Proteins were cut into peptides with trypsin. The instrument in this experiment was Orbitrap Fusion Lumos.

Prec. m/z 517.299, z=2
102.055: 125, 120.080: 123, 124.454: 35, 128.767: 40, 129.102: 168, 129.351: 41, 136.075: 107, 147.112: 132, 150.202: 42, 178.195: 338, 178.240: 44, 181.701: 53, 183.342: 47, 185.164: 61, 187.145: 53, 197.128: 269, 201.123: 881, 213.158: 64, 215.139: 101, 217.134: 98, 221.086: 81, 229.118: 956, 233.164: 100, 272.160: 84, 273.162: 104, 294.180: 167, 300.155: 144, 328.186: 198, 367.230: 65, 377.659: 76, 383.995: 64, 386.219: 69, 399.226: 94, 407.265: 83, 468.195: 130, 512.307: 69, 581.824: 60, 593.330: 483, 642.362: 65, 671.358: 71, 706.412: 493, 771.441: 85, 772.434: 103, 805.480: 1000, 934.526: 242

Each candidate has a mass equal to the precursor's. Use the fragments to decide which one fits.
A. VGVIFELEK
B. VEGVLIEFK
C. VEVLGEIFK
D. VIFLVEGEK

VEVLGEIFK (C). Count of matched b and y ions: 2 for A, 5 for B, 9 for C and 3 for D.

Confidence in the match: 0.99
Fragment ions: 805.480 [y_7]; 229.118 [b_2]; 201.123 [a_2]; 706.412 [y_6]; 593.330 [y_5]; 934.526 [y_8]; 328.186 [b_3]; 129.102 [y_1-H2O]; 294.180 [y_2]; 300.155 [internal LGE]; 147.112 [y_1]; 102.055 [E immonium]; 120.080 [F immonium]; 399.226 [internal EVLG]; 407.265 [y_3]; 213.158 [internal VL]; 185.164 [internal VL-CO]